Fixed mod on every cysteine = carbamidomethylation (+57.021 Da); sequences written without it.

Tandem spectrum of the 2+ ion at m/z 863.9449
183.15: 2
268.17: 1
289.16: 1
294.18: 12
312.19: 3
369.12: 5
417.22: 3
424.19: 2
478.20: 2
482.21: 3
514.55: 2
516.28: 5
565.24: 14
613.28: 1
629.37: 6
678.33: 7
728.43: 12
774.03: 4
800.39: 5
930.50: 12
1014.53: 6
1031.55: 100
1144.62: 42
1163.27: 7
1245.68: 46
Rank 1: CQ(-nh3)PLTITSDVLVQNR, probability 70%
Neutral mass: 1725.875 Da
Fragment annotation: [(289.16, "y2"), (294.18, "internal PLT-H2O"), (312.19, "internal PLT"), (369.12, "b3"), (417.22, "y3"), (482.21, "b4"), (516.28, "y4"), (565.24, "b5-H2O"), (629.37, "y5"), (678.33, "b6-H2O"), (728.43, "y6"), (930.50, "y8"), (1014.53, "y9-NH3"), (1031.55, "y9"), (1144.62, "y10"), (1245.68, "y11")]

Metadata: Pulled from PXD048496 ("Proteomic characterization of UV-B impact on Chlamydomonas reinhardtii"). Organism(s): Chlamydomonas reinhardtii. The sample: material: cells, membrane-enriched pellet; treatment: UV-B; time: 16 h; medium: High Salt Medium. Proteins were digested with trypsin. The experiment used Q Exactive HF as its mass spectrometer.